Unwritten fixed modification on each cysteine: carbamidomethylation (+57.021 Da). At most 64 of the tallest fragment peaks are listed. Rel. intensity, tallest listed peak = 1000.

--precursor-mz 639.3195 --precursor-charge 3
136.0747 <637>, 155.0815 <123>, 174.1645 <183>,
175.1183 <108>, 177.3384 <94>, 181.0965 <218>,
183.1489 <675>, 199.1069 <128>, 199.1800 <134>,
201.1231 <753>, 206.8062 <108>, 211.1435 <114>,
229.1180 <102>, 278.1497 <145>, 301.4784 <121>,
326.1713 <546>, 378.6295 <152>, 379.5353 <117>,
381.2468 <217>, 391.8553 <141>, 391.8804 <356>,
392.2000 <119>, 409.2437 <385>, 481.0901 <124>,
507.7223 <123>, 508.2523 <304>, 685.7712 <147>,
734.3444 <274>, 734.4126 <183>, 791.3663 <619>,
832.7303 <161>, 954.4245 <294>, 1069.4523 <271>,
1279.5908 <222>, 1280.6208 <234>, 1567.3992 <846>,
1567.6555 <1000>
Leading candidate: DIPTPIPIDYGPEEGFR, probability 99%
Mods: none; Molecular formula: C88H130N20O28; Error: +0.2 ppm; Matched intensity: 57%; Backbone bonds with an ion: 10 of 16; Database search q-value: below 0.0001; Protein's organism: Schistosoma mansoni; Precursor neutral mass: 1914.937 Da
Peak annotations: 175.1183 (y1 +R) | 508.2523 (y4 +EGF) | 734.3444 (y6 +PE) | 791.3663 (y7 +G) | 954.4245 (y8 +Y) | 1069.4523 (y9 +D) | 1279.5908 (y11 +PI) | 229.1180 (b2 +DI) | 326.1713 (b3 +P) | 734.4126 (b7) | 201.1231 (a2) | 155.0815 (internal GP) | 181.0965 (internal PT-H2O) | 183.1489 (internal IP-CO) | 199.1069 (internal PT) | 211.1435 (internal IP) | 409.2437 (internal IPTP) | 136.0747 (immonium Y)

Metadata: The sample was prepared from Schistosoma mansoni. Recorded for this sample: material: esophageal fragment of adult worm; time: adult, 45 days after mouse infection. The peptides come from proteins digested with trypsin. The data come from Q Exactive HF.